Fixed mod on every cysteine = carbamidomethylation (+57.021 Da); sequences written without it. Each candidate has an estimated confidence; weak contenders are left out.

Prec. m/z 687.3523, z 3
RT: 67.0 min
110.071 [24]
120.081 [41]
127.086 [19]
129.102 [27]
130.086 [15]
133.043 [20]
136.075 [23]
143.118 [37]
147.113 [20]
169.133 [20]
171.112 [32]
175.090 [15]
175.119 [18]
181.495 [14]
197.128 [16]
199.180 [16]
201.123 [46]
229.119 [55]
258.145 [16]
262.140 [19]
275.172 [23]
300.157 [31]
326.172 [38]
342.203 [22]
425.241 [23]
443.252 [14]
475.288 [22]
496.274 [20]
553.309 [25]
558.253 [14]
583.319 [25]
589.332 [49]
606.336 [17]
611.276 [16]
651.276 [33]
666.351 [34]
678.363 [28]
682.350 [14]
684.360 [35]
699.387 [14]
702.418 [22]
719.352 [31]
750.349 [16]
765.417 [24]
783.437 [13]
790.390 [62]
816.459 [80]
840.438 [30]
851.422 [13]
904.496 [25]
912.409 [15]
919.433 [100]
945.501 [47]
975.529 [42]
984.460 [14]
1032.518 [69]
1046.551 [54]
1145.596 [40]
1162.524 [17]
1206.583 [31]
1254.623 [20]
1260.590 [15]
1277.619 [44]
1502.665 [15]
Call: VATSPVEVACTENLNSLQK
Probability: 0.99
Alternative assignments: n/a
Modifications: only the fixed ones; Chemical formula: C86H146N24O32S; Monoisotopic mass: 2059.0256 Da; Precursor mass error: +4.6 ppm; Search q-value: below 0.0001; From protein: Gpi16 subunit, GPI transamidase component protein (TGME49_308000, S8EMW6); Position in protein: 243-261; Taxon: Toxoplasma gondii; Precursor neutral mass: 2059.035 Da; Order taken from the database: V1-A2, T3-S4, P5-E7, S16-L17
Labelled peaks: 129.102 y1-H2O; 130.086 y1-NH3; 133.043 imm C(cam); 143.118 a2; 147.113 y1; 171.112 b2; 258.145 y2-NH3; 275.172 y2; 300.157 internal-EVA; 326.172 internal-PVE; 425.241 internal-PVEV; 475.288 y4; 496.274 internal-PVEVA; 589.332 y5; 666.351 b7-H2O; 684.360 b7; 702.418 y6; 765.417 b8-H2O; 816.459 y7; 851.422 y15^2+; 945.501 y8; 1046.551 y9; 1206.583 y10; 1260.590 y11-NH3; 1277.619 y11
Probable second peptide in the scan: AMAFHPQEYSFVSCAADK (3+), giving 262.140 y2; 558.253 b5; 651.276 y6; 750.349 y7; 912.409 b8

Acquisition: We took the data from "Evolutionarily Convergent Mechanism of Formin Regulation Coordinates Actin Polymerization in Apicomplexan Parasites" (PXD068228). The analysed material came from Toxoplasma gondii ME49. Sample details: strain: ME49; extract: in-gel tryptic digest. Protein digestion was performed with trypsin. Data were collected on Orbitrap Eclipse.